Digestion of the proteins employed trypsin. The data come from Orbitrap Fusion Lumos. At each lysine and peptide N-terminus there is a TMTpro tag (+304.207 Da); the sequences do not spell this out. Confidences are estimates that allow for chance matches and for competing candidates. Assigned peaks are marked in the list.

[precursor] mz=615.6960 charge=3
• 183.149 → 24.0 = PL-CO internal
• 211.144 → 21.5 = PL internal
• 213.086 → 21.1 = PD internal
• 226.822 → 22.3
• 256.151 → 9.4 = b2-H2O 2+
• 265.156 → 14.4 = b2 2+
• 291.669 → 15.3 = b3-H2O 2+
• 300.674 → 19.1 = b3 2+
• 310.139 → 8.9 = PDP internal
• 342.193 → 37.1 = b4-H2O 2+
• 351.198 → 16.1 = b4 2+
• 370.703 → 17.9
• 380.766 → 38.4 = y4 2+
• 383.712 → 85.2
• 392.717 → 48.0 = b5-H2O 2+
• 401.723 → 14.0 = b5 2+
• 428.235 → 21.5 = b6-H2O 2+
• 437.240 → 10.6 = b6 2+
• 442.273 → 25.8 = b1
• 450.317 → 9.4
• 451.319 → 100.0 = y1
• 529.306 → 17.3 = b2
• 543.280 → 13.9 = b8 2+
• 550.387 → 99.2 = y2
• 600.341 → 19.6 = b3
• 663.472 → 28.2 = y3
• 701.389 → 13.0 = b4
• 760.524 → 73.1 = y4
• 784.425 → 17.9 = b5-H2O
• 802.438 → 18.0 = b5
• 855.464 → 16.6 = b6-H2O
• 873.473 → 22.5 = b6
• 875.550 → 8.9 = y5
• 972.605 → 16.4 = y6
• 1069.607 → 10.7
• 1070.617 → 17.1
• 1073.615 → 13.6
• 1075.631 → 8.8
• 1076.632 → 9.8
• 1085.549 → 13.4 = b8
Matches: {"HSATTAPDPLVK": "very high"}
Mods: only the fixed ones; Molecular formula: C70[13C]14H139N17[15N]4O24; Precursor mass error: +0.5 ppm; Intensity explained: 81%; Backbone bonds with an ion: 11 of 11; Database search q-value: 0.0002; Neutral mass: 1844.066 Da; Residues whose order the peaks leave open: none